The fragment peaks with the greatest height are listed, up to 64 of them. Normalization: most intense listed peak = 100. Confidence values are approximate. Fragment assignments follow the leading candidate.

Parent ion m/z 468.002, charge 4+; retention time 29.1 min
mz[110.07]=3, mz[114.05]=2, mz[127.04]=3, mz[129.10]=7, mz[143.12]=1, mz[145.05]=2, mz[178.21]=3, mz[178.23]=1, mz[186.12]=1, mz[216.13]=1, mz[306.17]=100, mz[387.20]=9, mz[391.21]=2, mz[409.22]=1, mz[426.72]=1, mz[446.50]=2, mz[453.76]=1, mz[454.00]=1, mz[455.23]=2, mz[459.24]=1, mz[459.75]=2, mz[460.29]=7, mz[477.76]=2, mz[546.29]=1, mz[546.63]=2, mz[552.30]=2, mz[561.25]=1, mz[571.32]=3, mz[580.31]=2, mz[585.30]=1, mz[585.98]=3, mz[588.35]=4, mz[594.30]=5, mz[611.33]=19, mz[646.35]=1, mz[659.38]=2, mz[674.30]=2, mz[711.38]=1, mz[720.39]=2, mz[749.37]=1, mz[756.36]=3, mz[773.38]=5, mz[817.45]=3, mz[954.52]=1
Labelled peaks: y(4) = 460.29, y(5) = 588.35, y(6) = 659.38, y(8) = 817.45, y(9) = 954.52, y(9)++ = 477.76, y(13)++ = 720.39, y(15)+++ = 552.30, y(16)+++ = 585.98, b(1) = 114.05, b(6) = 674.30, b(15)+++ = 546.29, y(3)-H2O++ = 186.12, y(5)-NH3 = 571.32, y(13)-H2O++ = 711.38, H immonium = 110.07, b(15)+++ 13C = 546.63
Candidate sequences:
#1 [Acetyl]-ATSKEDIKHGTAQARLT, 0.99
Formula: C78H133N25O28
Share of listed intensity explained: 18%
Backbone bonds with an ion: 10 of 16
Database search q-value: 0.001
Source protein: Seed maturation protein (LOC123410380, A0A8I6YNS5)
Order not shown by the fragments: S3-K4, E5-D6, I7-K8, G10-T11, A14-R15, L16-T17

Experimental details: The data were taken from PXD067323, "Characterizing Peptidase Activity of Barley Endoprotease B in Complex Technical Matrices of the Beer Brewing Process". The study's record names Hordeum vulgare subsp. vulgare and Komagataella phaffii. There was no protease digestion in this experiment. Spectra were recorded on Orbitrap Fusion Lumos using HCD fragmentation.